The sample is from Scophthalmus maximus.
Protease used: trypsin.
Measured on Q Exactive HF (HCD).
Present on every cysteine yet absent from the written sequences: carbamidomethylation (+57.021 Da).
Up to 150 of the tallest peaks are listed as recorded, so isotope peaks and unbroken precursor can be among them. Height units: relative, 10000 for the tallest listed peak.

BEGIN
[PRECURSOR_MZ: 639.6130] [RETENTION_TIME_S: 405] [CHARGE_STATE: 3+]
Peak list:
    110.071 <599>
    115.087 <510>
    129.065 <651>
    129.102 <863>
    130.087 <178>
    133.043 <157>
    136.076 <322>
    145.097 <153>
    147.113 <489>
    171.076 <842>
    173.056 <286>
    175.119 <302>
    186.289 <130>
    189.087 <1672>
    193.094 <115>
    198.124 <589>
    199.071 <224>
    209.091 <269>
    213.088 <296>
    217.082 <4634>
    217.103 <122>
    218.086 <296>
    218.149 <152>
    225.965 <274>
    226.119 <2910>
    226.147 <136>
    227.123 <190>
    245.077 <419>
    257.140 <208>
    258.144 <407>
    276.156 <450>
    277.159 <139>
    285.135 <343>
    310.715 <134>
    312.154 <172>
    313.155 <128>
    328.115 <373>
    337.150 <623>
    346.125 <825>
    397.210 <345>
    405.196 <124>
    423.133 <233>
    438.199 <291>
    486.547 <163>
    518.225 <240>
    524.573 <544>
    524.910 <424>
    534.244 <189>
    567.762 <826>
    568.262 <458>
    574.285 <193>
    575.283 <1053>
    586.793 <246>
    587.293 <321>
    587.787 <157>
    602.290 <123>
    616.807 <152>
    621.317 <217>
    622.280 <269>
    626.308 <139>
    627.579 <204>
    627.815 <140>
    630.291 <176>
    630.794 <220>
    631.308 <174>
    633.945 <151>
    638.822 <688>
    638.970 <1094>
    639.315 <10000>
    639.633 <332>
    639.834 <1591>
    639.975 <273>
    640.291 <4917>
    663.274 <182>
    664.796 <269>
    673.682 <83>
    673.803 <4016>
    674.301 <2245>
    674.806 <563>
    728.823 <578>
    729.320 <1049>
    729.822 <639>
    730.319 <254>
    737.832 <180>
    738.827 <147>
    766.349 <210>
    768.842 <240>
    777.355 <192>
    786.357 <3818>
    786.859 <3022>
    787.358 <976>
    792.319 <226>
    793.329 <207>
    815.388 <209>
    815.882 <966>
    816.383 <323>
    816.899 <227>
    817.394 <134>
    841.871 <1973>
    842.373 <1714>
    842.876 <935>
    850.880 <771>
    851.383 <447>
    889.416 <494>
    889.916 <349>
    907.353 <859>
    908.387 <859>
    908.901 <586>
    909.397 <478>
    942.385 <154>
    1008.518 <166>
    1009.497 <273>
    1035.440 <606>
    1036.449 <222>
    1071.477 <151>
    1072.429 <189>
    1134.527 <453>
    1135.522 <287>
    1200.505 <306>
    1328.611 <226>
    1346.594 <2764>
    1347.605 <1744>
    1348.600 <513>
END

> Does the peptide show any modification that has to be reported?
No, none.

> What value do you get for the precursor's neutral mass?
Applying (m/z − 1.00728) × 3 yields 1915.817 Da.

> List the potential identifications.
TDEPQPDVKDEEEEEK (0.99)

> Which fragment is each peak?
y1-H2O	129.102
y1-NH3	130.087
y1	147.113
a2	189.087
int PQ-CO	198.124
b2-H2O	199.071
int PD	213.088
b2	217.082
b2 M+1	218.086
int PQ	226.119
int PQ M+1	227.123
int DE	245.077
y2-H2O	258.144
y2	276.156
y2 M+1	277.159
int PDV	312.154
b3-H2O	328.115
b3	346.125
y3	405.196
int PQPD	438.199
y8++	518.225
y13+++	524.573
y13+++ M+1	524.910
y4	534.244
y9++	567.762
y9++ M+1	568.262
parent-NH3+++	633.945
y5	663.274
y11-H2O++	664.796
y11++	673.803
y11++ M+1	674.301
y11++ M+2	674.806
y12-H2O++	728.823
y12-NH3++	729.320
y12-NH3++ M+1	729.822
y12-NH3++ M+2	730.319
y12++	737.832
y13-H2O++	777.355
y13++	786.357
y13++ M+1	786.859
y13++ M+2	787.358
y6	792.319
y6 M+1	793.329
y14-H2O++	841.871
y14-H2O++ M+1	842.373
y14-H2O++ M+2	842.876
y14++	850.880
y14++ M+1	851.383
y7	907.353
y15++	908.387
y8	1035.440
y8 M+1	1036.449
y9	1134.527
y9 M+1	1135.522
y11	1346.594
y11 M+1	1347.605
y11 M+2	1348.600